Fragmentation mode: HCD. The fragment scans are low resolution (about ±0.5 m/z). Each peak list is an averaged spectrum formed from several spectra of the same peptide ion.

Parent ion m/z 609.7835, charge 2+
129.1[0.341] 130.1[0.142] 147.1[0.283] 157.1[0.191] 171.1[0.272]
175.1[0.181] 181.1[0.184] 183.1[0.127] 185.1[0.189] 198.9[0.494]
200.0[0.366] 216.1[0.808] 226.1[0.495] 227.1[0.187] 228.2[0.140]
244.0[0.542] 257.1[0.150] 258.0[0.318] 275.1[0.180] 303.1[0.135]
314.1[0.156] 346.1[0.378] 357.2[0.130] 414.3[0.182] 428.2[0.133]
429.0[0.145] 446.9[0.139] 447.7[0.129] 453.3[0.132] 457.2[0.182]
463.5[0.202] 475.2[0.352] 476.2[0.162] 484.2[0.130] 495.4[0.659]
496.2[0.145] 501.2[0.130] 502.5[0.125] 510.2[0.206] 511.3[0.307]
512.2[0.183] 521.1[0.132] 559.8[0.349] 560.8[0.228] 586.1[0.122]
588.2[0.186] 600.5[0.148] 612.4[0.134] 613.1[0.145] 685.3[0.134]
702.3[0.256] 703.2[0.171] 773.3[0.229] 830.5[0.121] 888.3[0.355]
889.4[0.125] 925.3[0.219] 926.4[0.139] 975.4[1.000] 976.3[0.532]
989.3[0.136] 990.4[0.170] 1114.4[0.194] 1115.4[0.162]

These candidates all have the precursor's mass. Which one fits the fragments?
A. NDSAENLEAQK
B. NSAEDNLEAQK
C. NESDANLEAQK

Which one? C, NESDANLEAQK.

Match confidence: 99%
Assigned peaks: y1 = 147.1, y2 = 275.1, y3 = 346.1, y4 = 475.2, y5 = 588.2, y6 = 702.3, y7 = 773.3, y8 = 888.3, y9 = 975.4, b2 = 244.0, y2-H2O = 257.1, y4-H2O = 457.2, y6-NH3 = 685.3, b2-H2O = 226.1, b3-NH3 = 314.1, b4-NH3 = 429.0, b6-H2O = 613.1, a2 = 216.1, a3 = 303.1, y8 M+1 = 889.4, y9 M+1 = 976.3